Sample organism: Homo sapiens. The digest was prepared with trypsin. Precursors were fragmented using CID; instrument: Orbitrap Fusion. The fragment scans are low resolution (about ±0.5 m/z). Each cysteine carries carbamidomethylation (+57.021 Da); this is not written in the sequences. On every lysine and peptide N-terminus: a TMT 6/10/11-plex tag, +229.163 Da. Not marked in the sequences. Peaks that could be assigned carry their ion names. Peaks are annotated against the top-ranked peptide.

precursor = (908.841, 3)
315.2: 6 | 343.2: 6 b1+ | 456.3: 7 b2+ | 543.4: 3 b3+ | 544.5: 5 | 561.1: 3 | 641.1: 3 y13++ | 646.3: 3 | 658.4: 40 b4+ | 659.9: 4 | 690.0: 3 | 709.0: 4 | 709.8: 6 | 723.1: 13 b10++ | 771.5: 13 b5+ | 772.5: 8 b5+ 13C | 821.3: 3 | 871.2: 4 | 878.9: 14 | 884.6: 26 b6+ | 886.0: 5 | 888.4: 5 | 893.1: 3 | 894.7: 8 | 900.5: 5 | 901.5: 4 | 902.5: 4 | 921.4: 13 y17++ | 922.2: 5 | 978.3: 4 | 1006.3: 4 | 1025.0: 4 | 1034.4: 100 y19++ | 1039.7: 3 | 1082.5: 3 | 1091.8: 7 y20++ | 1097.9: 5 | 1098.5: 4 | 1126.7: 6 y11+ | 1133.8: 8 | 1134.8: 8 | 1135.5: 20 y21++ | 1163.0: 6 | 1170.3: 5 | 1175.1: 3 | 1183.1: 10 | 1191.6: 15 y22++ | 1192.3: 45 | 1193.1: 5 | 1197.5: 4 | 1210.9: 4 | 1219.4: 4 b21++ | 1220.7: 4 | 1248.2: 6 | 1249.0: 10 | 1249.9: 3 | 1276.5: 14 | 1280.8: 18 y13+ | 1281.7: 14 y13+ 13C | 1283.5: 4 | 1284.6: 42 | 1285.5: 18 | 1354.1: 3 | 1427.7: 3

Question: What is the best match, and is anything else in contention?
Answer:
* ILSDLLPFCRPGPEGQLAATALR (prob. 99%)

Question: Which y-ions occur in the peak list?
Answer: y11, y13, y17, y19, y20, y21 and y22.

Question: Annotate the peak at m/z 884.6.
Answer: The peak at m/z 884.6 is b6+: the first 6 residues (ILSDLL), charge 1+.